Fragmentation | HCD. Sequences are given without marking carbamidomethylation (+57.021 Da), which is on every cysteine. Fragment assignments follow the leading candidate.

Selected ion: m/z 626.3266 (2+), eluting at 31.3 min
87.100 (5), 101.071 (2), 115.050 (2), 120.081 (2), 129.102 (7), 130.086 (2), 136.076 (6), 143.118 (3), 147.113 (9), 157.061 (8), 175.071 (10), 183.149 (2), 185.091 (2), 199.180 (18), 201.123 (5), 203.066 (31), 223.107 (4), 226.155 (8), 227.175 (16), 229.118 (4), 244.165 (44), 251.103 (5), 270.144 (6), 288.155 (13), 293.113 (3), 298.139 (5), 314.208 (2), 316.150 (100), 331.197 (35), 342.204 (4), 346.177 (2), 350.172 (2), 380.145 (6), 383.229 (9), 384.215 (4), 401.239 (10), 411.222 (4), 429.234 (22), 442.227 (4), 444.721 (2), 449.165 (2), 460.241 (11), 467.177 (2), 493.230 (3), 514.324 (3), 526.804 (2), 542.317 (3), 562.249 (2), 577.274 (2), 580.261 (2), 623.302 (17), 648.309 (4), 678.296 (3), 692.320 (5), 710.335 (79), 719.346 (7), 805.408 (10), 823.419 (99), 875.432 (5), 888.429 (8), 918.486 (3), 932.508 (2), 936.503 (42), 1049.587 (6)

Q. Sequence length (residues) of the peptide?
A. 11 residues.

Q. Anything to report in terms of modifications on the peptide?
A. No.

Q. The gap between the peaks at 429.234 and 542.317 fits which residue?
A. The difference is 113.083, which corresponds to leucine or isoleucine (L/I), residue mass 113.084.

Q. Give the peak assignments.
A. y1-18 at 129.10, y1-17 at 130.09, imm. Y at 136.08, y1 at 147.11, a2 at 175.07, int. SP at 185.09, int. LL-28 at 199.18, int. LS at 201.12, b2 at 203.07, int. SY-28 at 223.11, y2-18 at 226.16, int. LL at 227.18, int. DL at 229.12, y2 at 244.17, int. SY at 251.10, a3 at 288.16, int. YE at 293.11, b3-18 at 298.14, int. LLS at 314.21, b3 at 316.15, y3 at 331.20, int. DLL at 342.20, int. SYE at 380.15, a4 at 401.24, b4-18 at 411.22, b4 at 429.23, y4-18 at 442.23, y4 at 460.24, int. SYES at 467.18, int. LSYE at 493.23, a5 at 514.32, b5 at 542.32, y5 at 623.30, y6-18 at 692.32, y6 at 710.34, y7-18 at 805.41, y7 at 823.42, y8-18 at 918.49, y8 at 936.50, y9 at 1049.59

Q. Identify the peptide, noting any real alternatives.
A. SDLLLSYESPK 99%

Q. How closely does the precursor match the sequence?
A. Error in ppm: -0.6 (calculated m/z 626.3270).

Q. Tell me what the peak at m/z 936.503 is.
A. Ion: y8. m/z: 936.503. Corresponds to the last 8 residues (LLSYESPK), charge 1+.

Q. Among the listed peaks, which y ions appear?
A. y1, y2, y3, y4, y5, y6, y7, y8 and y9.